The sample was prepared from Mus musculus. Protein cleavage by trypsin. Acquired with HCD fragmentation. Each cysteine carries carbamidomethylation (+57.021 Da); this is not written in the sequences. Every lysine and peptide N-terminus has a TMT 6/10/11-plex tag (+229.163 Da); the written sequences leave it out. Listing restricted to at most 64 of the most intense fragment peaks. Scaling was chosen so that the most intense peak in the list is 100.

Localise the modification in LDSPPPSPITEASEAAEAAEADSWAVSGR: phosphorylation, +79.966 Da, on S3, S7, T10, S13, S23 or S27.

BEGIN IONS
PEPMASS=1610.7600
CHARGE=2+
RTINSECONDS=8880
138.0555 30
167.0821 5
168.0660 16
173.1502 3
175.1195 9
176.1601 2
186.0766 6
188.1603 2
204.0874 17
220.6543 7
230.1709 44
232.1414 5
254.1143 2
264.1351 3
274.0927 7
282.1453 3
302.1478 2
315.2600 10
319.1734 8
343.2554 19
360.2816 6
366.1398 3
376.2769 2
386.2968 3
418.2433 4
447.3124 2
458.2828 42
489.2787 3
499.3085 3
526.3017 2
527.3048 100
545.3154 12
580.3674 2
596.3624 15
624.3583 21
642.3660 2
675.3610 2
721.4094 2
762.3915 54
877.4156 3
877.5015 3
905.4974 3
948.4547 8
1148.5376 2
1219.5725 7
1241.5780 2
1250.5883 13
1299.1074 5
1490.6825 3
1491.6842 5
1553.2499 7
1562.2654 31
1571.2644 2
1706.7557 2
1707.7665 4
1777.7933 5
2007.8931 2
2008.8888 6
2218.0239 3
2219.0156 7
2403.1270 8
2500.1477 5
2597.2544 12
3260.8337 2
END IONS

The modification is assigned to S7: LDSPPPS(ph)PITEASEAAEAAEADSWAVSGR. Putting the modification on S7 matches y20 at 2007.8931 and y22 at 2218.0239; putting it on T10 does not. Putting the modification on S7 matches b3 at 545.3154 and b4 at 642.3660; putting it on S3 does not. Putting the modification on S7 matches y18 at 1777.7933, y20 at 2007.8931 and y22 at 2218.0239; putting it on S13 does not.

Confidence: high, 85%
Not ruled out: LDS(ph)PPPSPITEASEAAEAAEADSWAVSGR - very low, 10%
Matched peaks (top candidate):
- 175.1195: y1
- 230.1709: tag ion
- 232.1414: y2
- 264.1351: internal-SPP-H2O
- 282.1453: internal-SPP
- 302.1478: y3-NH3
- 315.2600: a1
- 319.1734: y3
- 343.2554: b1
- 418.2433: y4
- 458.2828: b2
- 489.2787: y5
- 527.3048: b3-H2O
- 545.3154: b3
- 624.3583: b4-H2O
- 642.3660: b4
- 675.3610: y6
- 721.4094: b5-H2O
- 762.3915: y7
- 877.4156: y8
- 905.4974: b7-H3PO4
- 948.4547: y9
- 1148.5376: y11
- 1219.5725: y12
- 1490.6825: y15
- 1491.6842: y15 13C
- 1706.7557: y17
- 1707.7665: y17 13C
- 1777.7933: y18
- 2007.8931: y20
- 2218.0239: y22